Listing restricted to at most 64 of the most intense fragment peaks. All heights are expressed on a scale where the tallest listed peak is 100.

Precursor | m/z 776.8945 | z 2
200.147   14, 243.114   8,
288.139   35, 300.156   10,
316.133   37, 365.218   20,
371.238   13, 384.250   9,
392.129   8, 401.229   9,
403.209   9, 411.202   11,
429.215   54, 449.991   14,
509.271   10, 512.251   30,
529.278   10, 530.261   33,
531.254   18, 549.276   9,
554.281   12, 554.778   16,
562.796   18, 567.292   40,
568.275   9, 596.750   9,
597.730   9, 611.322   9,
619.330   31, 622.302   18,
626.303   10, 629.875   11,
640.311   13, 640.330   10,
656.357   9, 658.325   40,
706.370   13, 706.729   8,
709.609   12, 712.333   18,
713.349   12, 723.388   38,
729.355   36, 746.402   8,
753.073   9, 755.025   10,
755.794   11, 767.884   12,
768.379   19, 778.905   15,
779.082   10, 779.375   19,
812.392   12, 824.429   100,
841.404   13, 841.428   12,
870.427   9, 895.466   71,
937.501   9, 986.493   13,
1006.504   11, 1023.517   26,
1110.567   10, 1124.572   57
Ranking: {"EWITQATGVW[Oxidation]FAK": "85%", "something else": "15%"}
Molecular formula: C74H105N17O20
Explained intensity: 64%
Cleavages seen: 8 of 12
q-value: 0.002
Observed mass: 1551.774 Da
Explained peaks: b2 (316.133); y3 (365.218); b3-H2O (411.202); b3 (429.215); b4-H2O (512.251); internal WITQ (529.278); b4 (530.261); y10-NH3²⁺ (554.281); y10-NH3²⁺ iso1 (554.778); y10²⁺ (562.796); y4 (567.292); y11²⁺ (619.330); b5-H2O (640.311); b5 (658.325); b6-NH3 (712.333); y6 (723.388); b6 (729.355); precursor-H2O²⁺ (767.884); precursor-NH3²⁺ (768.379); b7-H2O (812.392); y7 (824.429); y8 (895.466); b9 (986.493); y9-NH3 (1006.504); y9 (1023.517); y10 (1124.572)

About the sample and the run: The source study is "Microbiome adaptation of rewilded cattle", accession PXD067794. organism=Bos taurus. The sample: material: feces; setting: rewilded free-ranging herd, forest and coastal foraging; extract: microbial cell protein, in-gel tryptic digest. The protease here was trypsin. The measurements were made on timsTOF Pro.